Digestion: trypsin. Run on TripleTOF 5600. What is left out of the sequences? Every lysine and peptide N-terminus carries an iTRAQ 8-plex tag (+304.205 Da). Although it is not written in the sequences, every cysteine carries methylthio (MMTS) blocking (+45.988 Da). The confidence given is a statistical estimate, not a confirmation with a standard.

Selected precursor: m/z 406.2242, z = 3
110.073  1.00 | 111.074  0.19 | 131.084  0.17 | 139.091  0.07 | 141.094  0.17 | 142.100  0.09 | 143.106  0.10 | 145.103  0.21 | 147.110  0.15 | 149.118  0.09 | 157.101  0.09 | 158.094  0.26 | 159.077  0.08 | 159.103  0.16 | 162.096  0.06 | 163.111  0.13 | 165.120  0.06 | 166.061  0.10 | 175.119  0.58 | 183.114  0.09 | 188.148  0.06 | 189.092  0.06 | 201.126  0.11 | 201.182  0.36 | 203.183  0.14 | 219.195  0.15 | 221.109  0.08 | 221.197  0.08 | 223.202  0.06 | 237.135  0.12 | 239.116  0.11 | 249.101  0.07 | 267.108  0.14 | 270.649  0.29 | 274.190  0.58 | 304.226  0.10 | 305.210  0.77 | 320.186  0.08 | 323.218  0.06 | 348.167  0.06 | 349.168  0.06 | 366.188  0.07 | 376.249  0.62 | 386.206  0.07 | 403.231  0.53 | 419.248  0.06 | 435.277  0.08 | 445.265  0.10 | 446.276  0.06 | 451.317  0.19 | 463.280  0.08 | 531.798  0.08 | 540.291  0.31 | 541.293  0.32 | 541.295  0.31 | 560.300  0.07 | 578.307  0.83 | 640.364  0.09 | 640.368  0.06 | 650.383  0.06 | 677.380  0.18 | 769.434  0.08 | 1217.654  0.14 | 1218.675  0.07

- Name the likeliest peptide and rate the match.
    ASDVHEVR (prob. 0.99)

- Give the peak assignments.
  110.073 immonium H, 578.307 b3, 376.249 b1, 175.119 y1, 274.190 y2, 403.231 y3, 540.291 y4, 270.649 y4++, 158.094 y1-NH3, 111.074 immonium H isotope, 677.380 b4, 267.108 internal HE, 237.135 internal VH, 239.116 internal HE-CO, 445.265 b2-H2O, 463.280 b2, 320.186 y5++, 386.206 y3-NH3, 249.101 internal HE-H2O, 560.300 b3-H2O

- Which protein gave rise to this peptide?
  Pyruvate kinase PKM (PKM, P14618), residues 248 to 255.

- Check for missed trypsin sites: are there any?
  The peptide contains none.

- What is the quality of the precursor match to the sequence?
  Theory gives m/z 406.2244; the error is then -0.6 ppm.

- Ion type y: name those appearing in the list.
  y1, y2, y3, y4 and y5.